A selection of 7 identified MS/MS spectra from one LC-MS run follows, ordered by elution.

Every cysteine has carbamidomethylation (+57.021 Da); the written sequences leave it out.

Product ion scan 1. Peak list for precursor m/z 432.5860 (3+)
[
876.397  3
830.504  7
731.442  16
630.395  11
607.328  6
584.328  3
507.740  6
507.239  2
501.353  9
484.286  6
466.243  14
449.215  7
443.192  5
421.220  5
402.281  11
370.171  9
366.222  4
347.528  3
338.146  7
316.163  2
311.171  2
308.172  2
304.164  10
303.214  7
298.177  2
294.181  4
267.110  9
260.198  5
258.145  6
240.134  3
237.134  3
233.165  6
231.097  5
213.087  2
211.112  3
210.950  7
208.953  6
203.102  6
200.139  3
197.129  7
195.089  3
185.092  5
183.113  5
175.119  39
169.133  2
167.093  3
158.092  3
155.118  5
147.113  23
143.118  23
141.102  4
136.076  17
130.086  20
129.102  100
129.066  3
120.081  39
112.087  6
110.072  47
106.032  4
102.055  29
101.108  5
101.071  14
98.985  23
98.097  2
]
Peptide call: KAEHVTEVVKR - 99%
Precursor error: +0.3 ppm | Source protein: Tumor protein 63 (TP63, Q9H3D4)
Fragment matches: y1 175.119; y2 303.214; y3 402.281; y4 501.353; y5 630.395; y6 731.442; y6^2 366.222; y7 830.504; y8^2 484.286; y10^2 584.328; b2 200.139; b4 466.243; y1-NH3 158.092; b2-NH3 183.113; b3-H2O 311.171; b4-NH3 449.215; a1 101.108; int. AEH 338.146; imm E 102.055; imm H 110.072; imm R-NH3 112.087

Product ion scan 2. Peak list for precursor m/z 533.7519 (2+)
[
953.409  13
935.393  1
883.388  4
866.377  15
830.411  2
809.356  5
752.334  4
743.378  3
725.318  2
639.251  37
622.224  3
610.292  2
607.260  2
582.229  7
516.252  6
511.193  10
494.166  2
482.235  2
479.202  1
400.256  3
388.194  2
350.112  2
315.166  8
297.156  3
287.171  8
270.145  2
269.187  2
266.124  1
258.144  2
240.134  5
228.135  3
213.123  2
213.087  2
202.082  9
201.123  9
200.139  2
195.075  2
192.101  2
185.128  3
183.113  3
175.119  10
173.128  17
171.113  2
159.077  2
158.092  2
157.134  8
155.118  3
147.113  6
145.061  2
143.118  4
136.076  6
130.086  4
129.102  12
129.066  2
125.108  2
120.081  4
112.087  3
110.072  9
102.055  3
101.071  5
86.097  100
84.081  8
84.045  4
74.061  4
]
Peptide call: KEGQQSSM[Oxidation]R - 90%
Precursor error: +1.8 ppm
Fragment matches: y1 175.119; y6 752.334; y7 809.356; b2 258.144; b3 315.166; y1-NH3 158.092; b2-H2O 240.134; b3-H2O 297.156; a3 287.171; imm E-H2O 84.045; imm K-NH3 84.081; imm Q 101.071; imm E 102.055; imm R-NH3 112.087

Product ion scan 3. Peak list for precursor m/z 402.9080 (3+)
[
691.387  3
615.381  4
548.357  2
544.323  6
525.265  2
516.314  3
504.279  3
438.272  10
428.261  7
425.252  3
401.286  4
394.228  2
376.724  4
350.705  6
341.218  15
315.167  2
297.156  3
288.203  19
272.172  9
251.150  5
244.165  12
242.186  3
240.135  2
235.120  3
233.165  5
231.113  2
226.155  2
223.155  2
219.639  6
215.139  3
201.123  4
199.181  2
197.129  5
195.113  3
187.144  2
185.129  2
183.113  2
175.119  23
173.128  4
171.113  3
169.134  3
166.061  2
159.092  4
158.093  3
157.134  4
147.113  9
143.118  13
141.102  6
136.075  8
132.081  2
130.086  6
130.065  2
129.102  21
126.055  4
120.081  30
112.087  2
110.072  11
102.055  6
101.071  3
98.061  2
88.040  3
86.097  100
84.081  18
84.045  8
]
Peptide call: EKIDIGLPPPK - 90%
Precursor error: +0.2 ppm | Source protein: Large ribosomal subunit protein mL38 (MRPL38, Q96DV4)
Fragment matches: y1 147.113; y2 244.165; y3 341.218; y3^2 171.113; y4 438.272; y4^2 219.639; y1-H2O 129.102; y1-NH3 130.086; y2-H2O 226.155; b2-H2O 240.135; b4-NH3^2 235.120; a1 102.055; imm E-H2O 84.045; imm K-NH3 84.081; imm L/I 86.097; imm D 88.040

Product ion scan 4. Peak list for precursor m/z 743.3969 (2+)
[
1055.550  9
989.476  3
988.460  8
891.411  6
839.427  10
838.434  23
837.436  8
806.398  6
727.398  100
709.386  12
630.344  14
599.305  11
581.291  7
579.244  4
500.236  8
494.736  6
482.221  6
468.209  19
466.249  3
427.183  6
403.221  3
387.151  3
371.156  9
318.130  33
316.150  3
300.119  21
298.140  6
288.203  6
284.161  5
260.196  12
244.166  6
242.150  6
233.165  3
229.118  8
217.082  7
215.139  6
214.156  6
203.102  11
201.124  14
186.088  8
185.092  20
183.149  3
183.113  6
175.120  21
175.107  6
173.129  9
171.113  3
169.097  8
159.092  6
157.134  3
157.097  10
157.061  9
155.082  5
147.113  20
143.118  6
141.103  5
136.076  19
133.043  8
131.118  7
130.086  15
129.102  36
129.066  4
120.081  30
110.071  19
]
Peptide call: TTDLSIQPPSADLK - 90%
Precursor error: +4.7 ppm | Source protein: Protein AHNAK2 (AHNAK2, Q8IVF2)
Fragment matches: y1 147.113; y2 260.196; y6 630.344; y7 727.398; b2 203.102; b3 318.130; y1-H2O 129.102; y1-NH3 130.086; y7-H2O 709.386; b2-H2O 185.092; b3-H2O 300.119; b5-H2O 500.236; b8-H2O 838.434; a2 175.107; int. LS-CO 173.129; int. LS-H2O 183.113; int. LS 201.124; int. IQ-CO 214.156; int. TD 217.082; int. DL 229.118; int. IQ 242.150; int. DLS-H2O 298.140; int. DLS 316.150; int. PSAD 371.156; int. PPSAD 468.209; int. PPSADL 581.291

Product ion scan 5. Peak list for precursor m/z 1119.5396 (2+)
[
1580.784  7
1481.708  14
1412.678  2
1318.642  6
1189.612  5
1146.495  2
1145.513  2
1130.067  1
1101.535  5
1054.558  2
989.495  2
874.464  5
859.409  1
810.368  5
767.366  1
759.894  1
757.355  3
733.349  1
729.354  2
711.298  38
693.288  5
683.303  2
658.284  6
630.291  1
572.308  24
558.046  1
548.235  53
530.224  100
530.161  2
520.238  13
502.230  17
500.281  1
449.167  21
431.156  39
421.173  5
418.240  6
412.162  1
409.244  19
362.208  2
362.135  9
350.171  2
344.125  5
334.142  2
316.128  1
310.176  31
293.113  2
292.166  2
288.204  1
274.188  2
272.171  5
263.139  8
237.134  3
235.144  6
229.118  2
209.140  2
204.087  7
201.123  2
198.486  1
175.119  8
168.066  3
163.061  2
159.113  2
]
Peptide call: EVYEHVYETVDISSSPEVR - 90%
Precursor error: +7.1 ppm | Source protein: Protein lin-7 homolog C (LIN7C, Q9NUP9)
Fragment matches: y1 175.119; y2 274.188; y4 500.281; y8 874.464; y9 989.495; y11 1189.612; y12 1318.642; y13 1481.708; y14 1580.784; y15^2 859.409; b2 229.118; b5 658.284; b6 757.355; a2 201.123; a5 630.291; a6 729.354

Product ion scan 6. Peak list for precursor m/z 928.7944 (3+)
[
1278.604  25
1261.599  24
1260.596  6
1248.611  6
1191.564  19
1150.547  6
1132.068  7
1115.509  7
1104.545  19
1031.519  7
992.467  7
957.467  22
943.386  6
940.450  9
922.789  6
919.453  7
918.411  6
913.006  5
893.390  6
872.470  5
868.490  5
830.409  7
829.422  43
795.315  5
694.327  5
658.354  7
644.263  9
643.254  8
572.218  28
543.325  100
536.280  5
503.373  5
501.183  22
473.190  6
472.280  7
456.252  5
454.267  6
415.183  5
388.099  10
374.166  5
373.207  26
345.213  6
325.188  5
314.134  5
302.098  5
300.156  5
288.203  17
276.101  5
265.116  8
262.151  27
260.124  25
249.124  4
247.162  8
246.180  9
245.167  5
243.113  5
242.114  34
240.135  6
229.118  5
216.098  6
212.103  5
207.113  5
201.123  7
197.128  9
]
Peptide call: STALVVDGELYTGTVSSFQGNDPAISR - 90%
Precursor error: +0.0 ppm | Source protein: Semaphorin-4B (SEMA4B, Q9NPR2)
Fragment matches: y2 262.151; y5 543.325; y6 658.354; y8 829.422; y9 957.467; y10 1104.545; y11 1191.564; y12 1278.604; b3 260.124; b4 373.207; b5 472.280; y9-NH3 940.450; y12-H2O 1260.596; y12-NH3 1261.599; b3-H2O 242.114; b5-H2O 454.267; a4 345.213; precursor-H2O^3 922.789; int. TV 201.123; int. YT 265.116; int. GEL 300.156; int. DGE 302.098; int. DGEL 415.183

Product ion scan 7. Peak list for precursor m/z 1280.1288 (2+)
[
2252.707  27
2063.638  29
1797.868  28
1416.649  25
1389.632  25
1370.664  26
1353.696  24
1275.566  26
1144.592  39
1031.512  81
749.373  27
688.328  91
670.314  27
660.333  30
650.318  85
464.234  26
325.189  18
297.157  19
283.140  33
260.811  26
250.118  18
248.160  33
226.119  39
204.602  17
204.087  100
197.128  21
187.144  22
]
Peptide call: [Gln->pyro-Glu]-QYGDKIIEELQDLGPQVWSETK - 90%
Precursor error: -4.3 ppm | Source protein: Protein OS-9 (OS9, Q13438)
Fragment matches: y2 248.160; y4 464.234; y5 650.318; y6 749.373; y9 1031.512; y10 1144.592; b6 688.328; y12-NH3 1370.664; b6-H2O 670.314; a6 660.333; int. PQ 226.119; int. GPQ 283.140

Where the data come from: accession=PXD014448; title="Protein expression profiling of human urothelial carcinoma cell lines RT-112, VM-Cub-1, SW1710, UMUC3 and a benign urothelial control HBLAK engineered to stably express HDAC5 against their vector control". The sample was taken from Homo sapiens. The study examines how stable lentiviral overexpression of HDAC5 changes the proteome of four urothelial carcinoma cell lines (RT112, VM-Cub-1, SW1710, UM-UC-3), each compared with its vector-only control. A benign immortalized urothelial cell line (HBLAK) with vector only was included as a non-cancerous reference. Recorded for this sample: strain: HBLAK; material: cultured cells; genotype: empty vector control; health: benign urothelial; medium: CnT-Prime epithelial culture medium. Proteins were cut into peptides with trypsin. Spectra were recorded on Q Exactive using HCD fragmentation.